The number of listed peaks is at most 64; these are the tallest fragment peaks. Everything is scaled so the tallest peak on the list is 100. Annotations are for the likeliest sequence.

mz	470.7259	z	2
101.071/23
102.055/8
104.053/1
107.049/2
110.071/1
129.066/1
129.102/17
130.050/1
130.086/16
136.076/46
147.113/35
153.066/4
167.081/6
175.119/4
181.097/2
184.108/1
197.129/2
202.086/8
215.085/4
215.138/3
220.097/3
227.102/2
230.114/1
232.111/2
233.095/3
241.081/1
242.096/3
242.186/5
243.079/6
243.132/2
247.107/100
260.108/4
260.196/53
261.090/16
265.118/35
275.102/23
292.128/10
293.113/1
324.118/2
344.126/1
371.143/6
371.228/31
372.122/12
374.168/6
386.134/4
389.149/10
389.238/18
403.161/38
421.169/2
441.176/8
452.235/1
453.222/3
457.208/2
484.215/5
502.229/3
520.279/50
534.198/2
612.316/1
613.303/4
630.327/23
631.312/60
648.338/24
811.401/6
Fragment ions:
| m/z | ion |
|---|---|
| 147.113 | y1 |
| 260.196 | y2 |
| 389.238 | y3 |
| 520.279 | y4 |
| 648.338 | y5 |
| 811.401 | y6 |
| 293.113 | b2 |
| 421.169 | b3 |
| 129.102 | y1-H2O |
| 130.086 | y1-NH3 |
| 242.186 | y2-H2O |
| 371.228 | y3-H2O |
| 630.327 | y5-H2O |
| 631.312 | y5-NH3 |
| 275.102 | b2-H2O |
| 403.161 | b3-H2O |
| 534.198 | b4-H2O |
| 102.055 | a1 |
| 265.118 | a2 |
| 215.138 | int EL-CO |
| 232.111 | int QM-CO |
| 233.095 | int ME-CO |
| 243.079 | int ME-H2O |
| 243.132 | int EL |
| 260.108 | int QM |
| 261.090 | int ME |
| 292.128 | int YQ |
| 389.149 | int QME |
| 502.229 | int QMEL |
| 101.071 | imm(Q) |
| 104.053 | imm(M) |
| 136.076 | imm(Y) |
Leading candidate: EYQMELK [99%]
Monoisotopic mass: 939.4372 Da | Precursor error: +0.1 ppm | Explained intensity: 74% | Backbone bonds with an ion: 6 of 6 | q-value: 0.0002 | Residues the ladder does not order: none

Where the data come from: The proteins were cleaved with trypsin. The experiment used Orbitrap Fusion Lumos as its mass spectrometer.